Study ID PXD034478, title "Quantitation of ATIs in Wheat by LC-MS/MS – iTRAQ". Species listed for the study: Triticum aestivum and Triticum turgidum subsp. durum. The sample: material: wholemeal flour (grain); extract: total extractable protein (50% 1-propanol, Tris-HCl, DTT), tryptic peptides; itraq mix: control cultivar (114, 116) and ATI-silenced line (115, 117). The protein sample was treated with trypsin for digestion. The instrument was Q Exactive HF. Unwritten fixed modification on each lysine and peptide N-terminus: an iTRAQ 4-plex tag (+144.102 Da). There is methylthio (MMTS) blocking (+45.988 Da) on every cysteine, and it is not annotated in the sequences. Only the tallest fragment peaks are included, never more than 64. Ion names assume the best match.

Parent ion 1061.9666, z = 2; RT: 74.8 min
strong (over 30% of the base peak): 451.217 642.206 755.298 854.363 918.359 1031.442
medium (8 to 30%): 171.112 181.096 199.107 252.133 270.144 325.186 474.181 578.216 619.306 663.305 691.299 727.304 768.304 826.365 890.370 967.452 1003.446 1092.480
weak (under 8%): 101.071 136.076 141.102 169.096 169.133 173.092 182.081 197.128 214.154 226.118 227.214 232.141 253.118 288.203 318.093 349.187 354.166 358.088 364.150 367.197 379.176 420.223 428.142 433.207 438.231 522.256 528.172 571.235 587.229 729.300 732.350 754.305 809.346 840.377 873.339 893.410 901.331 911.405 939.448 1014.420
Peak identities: 101.071 is immonium Q | 136.076 is immonium Y | 141.102 is internal-PA-CO | 169.096 is internal-PA | 169.133 is internal-PV-CO | 171.112 is internal-PT-CO | 173.092 is internal-TA | 181.096 is internal-PT-H2O | 182.081 is y1 | 197.128 is internal-PV | 199.107 is internal-PT | 232.141 is b1 | 252.133 is internal-APT-H2O | 253.118 is y2 | 270.144 is internal-APT | 318.093 is internal-CPA | 325.186 is internal-PVQ | 354.166 is y3 | 367.197 is internal-PAPT | 379.176 is b2 | 433.207 is y4-H2O | 438.231 is internal-PAPTA | 451.217 is y4 | 474.181 is internal-PVQC | 522.256 is y5 | 528.172 is b3 | 571.235 is internal-PVQCP | 578.216 is b4-CH4SO | 619.306 is y6 | 691.299 is b5-CH4SO | 727.304 is a5 | 755.298 is b5 | 768.304 is y7 | 854.363 is b6-CH4SO | 890.370 is a6 | 901.331 is b6-NH3 | 918.359 is b6 | 967.452 is b7-CH4SO | 1003.446 is a7 | 1014.420 is b7-NH3 | 1031.442 is b7 | 1092.480 is y10
Assignment: SM[+15.9949]CNIYIPVQCPAPTAY
Probability correct: 99%
Modified residues: oxidation on M2
Calculated monoisotopic mass: 2121.9188 Da
Mass error: -0.1 ppm
Matched intensity: 86%
Bond coverage: 13 of 16
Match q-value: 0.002
Observed mass: 2121.919 Da
Termini: one end was not made by the enzyme